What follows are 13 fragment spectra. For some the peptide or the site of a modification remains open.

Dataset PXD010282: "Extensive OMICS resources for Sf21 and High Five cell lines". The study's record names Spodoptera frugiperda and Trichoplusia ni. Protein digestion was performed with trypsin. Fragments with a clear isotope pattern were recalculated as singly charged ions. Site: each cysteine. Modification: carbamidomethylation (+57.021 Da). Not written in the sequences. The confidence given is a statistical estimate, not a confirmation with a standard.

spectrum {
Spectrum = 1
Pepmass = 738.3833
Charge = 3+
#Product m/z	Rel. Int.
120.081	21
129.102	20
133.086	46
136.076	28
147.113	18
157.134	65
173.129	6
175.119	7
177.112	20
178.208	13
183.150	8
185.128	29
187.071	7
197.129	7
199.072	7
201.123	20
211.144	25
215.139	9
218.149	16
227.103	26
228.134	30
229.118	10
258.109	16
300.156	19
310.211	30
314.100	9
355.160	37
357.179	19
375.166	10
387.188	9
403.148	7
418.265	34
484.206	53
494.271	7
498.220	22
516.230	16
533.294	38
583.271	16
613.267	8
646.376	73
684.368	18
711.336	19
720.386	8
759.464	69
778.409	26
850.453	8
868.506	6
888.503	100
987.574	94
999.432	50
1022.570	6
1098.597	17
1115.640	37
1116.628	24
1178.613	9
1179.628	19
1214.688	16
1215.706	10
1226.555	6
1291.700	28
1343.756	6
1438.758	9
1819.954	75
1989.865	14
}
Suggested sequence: no reliable match

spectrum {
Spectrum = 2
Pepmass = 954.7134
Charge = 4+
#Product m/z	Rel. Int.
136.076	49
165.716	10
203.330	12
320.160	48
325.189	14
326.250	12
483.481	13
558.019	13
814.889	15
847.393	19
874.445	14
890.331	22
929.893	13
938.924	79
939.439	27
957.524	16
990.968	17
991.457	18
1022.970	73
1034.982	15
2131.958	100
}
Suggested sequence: VGYLPVQTVLEGDALESPAPSPQHGAGAALGGDDM[Oxidation]HSR
Estimated probability: 60%
Interpreted peaks: imm(Y) at 136.076, b3 at 320.160, int PVQ at 325.189, y8 at 890.331, y19++ at 938.924, b9 at 957.524, y21-CH4SO++ at 990.968, y21++ at 1022.970, y22 at 2131.958

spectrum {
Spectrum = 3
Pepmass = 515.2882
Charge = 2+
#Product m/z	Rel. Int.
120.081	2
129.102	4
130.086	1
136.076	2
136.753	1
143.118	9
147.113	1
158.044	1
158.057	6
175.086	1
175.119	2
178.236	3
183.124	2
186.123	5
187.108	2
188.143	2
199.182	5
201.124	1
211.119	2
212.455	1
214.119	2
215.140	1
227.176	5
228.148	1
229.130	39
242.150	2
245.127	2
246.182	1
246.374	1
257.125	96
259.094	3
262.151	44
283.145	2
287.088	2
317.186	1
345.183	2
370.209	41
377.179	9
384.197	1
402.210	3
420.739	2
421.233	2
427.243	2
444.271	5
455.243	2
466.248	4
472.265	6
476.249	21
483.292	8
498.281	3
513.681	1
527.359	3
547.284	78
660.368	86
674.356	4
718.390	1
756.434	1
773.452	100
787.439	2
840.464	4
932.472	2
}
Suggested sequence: unassigned

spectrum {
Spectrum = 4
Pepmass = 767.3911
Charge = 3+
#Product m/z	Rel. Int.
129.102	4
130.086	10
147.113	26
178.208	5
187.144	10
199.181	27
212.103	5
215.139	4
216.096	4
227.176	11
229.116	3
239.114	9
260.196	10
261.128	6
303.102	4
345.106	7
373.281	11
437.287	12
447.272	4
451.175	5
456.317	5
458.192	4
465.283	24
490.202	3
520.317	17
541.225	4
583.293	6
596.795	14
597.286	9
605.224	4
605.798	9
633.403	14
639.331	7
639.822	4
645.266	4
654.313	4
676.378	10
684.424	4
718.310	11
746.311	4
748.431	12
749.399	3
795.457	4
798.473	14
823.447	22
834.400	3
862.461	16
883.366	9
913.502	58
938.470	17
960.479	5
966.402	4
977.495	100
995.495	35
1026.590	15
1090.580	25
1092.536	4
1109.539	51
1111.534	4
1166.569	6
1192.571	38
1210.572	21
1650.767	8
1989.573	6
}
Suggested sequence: no reliable match

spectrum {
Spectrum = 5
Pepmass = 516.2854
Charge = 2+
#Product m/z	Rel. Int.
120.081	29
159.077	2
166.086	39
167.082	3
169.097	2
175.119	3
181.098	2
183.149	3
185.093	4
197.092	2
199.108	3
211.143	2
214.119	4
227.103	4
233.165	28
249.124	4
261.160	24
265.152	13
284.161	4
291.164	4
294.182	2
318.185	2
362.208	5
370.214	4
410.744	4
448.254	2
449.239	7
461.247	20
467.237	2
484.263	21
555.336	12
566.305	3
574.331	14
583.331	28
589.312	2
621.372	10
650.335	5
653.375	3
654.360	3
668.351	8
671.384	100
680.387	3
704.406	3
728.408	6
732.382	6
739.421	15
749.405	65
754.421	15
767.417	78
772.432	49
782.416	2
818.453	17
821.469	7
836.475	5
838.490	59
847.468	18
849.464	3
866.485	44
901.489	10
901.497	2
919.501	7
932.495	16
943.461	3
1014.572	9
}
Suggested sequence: unidentified

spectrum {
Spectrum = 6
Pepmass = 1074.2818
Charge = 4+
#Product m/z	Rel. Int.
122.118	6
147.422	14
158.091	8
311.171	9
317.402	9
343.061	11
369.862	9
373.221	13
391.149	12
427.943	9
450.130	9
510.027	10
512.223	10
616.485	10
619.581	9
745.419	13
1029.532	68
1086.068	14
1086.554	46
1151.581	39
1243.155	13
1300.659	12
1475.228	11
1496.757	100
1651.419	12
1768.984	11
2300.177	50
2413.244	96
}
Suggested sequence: MLNEPVNPTSGGAAVEENAIELPQAQHPQVSPQDKEAIER
Estimated probability: 60%
Interpreted peaks: y1-NH3 at 158.091, int PVN at 311.171, y6++ at 373.221, y6 at 745.419, y18++ at 1029.532, y19++ at 1086.068, y13 at 1496.757, y20 at 2300.177, y21 at 2413.244

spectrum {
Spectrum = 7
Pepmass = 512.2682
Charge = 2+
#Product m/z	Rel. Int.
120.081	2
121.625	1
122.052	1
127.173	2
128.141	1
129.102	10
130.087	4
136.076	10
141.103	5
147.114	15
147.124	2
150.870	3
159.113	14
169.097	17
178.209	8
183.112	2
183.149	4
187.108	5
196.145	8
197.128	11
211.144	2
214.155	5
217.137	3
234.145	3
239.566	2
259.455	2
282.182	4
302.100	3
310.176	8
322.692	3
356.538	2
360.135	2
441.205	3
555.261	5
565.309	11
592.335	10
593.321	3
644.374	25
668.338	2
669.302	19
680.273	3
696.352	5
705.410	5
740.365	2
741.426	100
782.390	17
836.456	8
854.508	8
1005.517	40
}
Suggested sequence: QLLNNMYK
Estimated probability: 90%
Calculated mass: 1022.5219 Da; Cleavages seen: 5 of 7; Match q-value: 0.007
Interpreted peaks: y1-H2O at 129.102, y1-NH3 at 130.087, imm(Y) at 136.076, y1 at 147.114, a2 at 214.155, y2 at 310.176, int NNM at 360.135, y4 at 555.261, b5-H2O at 565.309, y5 at 669.302, b6-H2O at 696.352, y6 at 782.390

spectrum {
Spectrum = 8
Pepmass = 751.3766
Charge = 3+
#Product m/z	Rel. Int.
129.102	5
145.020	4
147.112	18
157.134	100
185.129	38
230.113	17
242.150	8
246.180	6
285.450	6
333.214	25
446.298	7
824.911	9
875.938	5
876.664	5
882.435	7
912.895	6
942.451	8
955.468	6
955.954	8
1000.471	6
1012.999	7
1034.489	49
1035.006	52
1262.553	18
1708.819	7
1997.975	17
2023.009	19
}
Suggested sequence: not identified

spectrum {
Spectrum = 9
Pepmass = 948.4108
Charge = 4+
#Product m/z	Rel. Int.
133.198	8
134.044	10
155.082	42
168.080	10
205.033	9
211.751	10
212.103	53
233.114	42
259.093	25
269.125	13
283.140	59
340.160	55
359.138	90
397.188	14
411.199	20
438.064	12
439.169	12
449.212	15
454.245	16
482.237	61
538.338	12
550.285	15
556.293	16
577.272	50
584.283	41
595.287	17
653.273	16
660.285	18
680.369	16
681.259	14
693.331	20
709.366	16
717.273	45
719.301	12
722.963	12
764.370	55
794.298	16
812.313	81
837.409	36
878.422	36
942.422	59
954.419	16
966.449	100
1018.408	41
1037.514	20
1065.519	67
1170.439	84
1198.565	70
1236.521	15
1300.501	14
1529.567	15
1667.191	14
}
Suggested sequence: none found

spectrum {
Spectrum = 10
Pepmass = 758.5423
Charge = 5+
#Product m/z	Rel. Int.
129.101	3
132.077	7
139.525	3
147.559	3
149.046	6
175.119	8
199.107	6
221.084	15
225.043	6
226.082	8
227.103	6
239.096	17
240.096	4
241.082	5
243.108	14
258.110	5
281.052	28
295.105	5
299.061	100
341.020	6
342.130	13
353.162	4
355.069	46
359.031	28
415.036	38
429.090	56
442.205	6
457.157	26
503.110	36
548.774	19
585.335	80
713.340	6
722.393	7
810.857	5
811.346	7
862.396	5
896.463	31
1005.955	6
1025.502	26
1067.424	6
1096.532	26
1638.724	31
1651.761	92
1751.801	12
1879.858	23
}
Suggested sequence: NQQAISHFMQSHNDIQEEPEDDVAESSHPALER
Estimated probability: 90%
Calculated mass: 3787.6769 Da; Cleavages seen: 13 of 32; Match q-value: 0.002
Interpreted peaks: y1 at 175.119, int EP-CO at 199.107, b2-NH3 at 226.082, int EP at 227.103, int QE-H2O at 240.096, b2 at 243.108, int QE at 258.110, int PED at 342.130, b3-H2O at 353.162, b4 at 442.205, int PEDD at 457.157, y10++ at 548.774, y5 at 585.335, y13++ at 713.340, y6 at 722.393, b14-H2O++ at 810.857, b14-NH3++ at 811.346, y8 at 896.463, y9 at 1025.502, y10 at 1096.532, b14 at 1638.724, y15 at 1651.761, b15 at 1751.801, b16 at 1879.858

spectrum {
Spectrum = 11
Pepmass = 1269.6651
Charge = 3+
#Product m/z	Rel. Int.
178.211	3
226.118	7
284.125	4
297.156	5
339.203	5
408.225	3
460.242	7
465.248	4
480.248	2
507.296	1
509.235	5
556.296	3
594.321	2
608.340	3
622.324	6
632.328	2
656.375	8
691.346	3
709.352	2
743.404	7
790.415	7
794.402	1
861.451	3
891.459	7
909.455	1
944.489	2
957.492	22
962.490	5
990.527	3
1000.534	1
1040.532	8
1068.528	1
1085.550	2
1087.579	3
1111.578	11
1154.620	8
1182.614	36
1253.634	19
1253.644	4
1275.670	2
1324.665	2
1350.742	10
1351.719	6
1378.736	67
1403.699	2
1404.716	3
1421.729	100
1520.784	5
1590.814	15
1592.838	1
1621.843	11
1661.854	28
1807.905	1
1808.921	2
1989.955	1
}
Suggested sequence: RVTEAVSPAEAAPVPDAPQLSVTVPAPAQPEVATPTDK
Estimated probability: 90%
Calculated mass: 3805.9738 Da; Cleavages seen: 17 of 37; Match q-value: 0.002
Interpreted peaks: int PQ at 226.118, int PDA at 284.125, int APQ at 297.156, int PQL at 339.203, y4 at 460.242, int PAPAQ at 465.248, int PVPDA at 480.248, int PDAPQ at 509.235, b11++ at 556.296, int PDAPQL at 622.324, y6 at 632.328, b6 at 656.375, b7 at 743.404, y9 at 957.492, b20++ at 1000.534, b10 at 1040.532, y10-NH3 at 1068.528, y10 at 1085.550, b11 at 1111.578, a12 at 1154.620, b12 at 1182.614, y12 at 1253.634, y13 at 1324.665, a14 at 1350.742, b14 at 1378.736, y14-NH3 at 1404.716, y14 at 1421.729, b16 at 1590.814, y16 at 1621.843, b17 at 1661.854

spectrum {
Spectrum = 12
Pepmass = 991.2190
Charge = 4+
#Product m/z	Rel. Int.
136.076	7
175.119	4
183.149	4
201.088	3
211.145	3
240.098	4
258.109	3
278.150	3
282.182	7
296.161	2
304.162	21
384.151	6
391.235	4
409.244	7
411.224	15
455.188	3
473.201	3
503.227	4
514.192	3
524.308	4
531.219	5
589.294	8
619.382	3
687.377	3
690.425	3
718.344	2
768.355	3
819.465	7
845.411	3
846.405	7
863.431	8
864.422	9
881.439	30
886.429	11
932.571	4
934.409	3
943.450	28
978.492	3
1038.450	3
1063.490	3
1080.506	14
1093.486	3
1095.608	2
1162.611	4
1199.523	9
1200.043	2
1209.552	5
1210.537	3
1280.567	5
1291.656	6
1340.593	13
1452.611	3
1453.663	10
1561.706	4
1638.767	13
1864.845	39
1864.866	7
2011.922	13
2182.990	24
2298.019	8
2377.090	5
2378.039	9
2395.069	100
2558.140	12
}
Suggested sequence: EQTNPPTIPIAELYPDGNFPEGQIMEHGPAEGIDER
Estimated probability: 99%
Calculated mass: 3960.8476 Da; Cleavages seen: 24 of 35; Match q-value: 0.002
Interpreted peaks: imm(Y) at 136.076, y1 at 175.119, int IP-CO at 183.149, int AE at 201.088, int IP at 211.145, b2-H2O at 240.098, b2 at 258.109, int PPT-H2O at 278.150, int PIA at 282.182, int PPT at 296.161, y2 at 304.162, int PDGN at 384.151, int PPTI at 409.244, int PIAE at 411.224, b4-H2O at 455.188, b4 at 473.201, int PIAEL at 524.308, int PDGNF at 531.219, y5 at 589.294, int PPTIPI at 619.382, int PIAELY at 687.377, y6 at 718.344, b7 at 768.355, b8-H2O at 863.431, b8 at 881.439, y8 at 886.429, y9 at 943.450, b9 at 978.492, y19++ at 1063.490, y10 at 1080.506, b11 at 1162.611, y11 at 1209.552, b12 at 1291.656, y12 at 1340.593, y15 at 1638.767, y17 at 1864.845, y18 at 2011.922, y20 at 2182.990, y21 at 2298.019, y22-NH3 at 2378.039, y22 at 2395.069, y23 at 2558.140

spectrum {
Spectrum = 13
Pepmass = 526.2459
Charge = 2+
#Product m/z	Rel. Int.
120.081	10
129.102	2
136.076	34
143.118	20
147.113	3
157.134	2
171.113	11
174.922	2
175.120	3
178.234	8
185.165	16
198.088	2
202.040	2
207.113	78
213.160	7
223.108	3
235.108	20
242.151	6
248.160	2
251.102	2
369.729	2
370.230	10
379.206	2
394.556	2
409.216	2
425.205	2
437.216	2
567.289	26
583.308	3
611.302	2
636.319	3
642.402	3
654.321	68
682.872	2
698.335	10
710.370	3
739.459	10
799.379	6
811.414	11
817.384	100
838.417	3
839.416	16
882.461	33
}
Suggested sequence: SFYSGTSFR
Estimated probability: 85%
Calculated mass: 1050.4771 Da; Cleavages seen: 5 of 8; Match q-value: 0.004
Interpreted peaks: imm(F) at 120.081, imm(Y) at 136.076, y1 at 175.120, a2 at 207.113, int YS-CO at 223.108, b2 at 235.108, int YS at 251.102, y3 at 409.216, y5 at 567.289, y6 at 654.321, y7-H2O at 799.379, y7 at 817.384